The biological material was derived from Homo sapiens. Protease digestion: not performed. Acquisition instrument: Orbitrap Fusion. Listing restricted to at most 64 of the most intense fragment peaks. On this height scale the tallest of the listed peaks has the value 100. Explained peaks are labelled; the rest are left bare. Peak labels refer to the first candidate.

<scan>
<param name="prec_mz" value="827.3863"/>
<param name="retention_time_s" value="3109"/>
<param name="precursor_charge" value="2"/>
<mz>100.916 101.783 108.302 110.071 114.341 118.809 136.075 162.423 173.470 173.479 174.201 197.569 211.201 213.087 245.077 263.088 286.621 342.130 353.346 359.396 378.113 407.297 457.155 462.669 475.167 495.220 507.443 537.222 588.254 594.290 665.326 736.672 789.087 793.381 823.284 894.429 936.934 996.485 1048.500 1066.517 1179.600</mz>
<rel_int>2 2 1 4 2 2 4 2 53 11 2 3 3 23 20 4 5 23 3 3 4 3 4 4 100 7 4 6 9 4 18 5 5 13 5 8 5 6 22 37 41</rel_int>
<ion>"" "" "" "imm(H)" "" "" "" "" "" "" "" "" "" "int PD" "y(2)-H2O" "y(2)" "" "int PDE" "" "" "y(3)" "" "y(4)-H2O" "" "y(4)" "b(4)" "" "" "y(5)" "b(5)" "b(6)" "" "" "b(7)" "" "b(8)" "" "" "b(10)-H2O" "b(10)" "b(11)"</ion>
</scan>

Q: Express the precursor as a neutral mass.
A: Computed: 1652.758 Da. Method: (m/z − 1.00728) × 2.

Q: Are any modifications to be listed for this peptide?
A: The answer is no.

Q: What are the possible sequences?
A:
1. HDLEVAQTTALPDED, probability 99%

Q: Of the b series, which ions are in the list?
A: b4, b5, b6, b7, b8, b10 and b11.

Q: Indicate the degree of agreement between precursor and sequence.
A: Theoretical m/z = 827.3838, thus error = +3.1 ppm.

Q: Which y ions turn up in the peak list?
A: y2, y3, y4 and y5.

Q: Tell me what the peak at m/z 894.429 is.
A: The m/z 894.429 peak is b(8), meaning the first 8 residues (HDLEVAQT), charge 1+.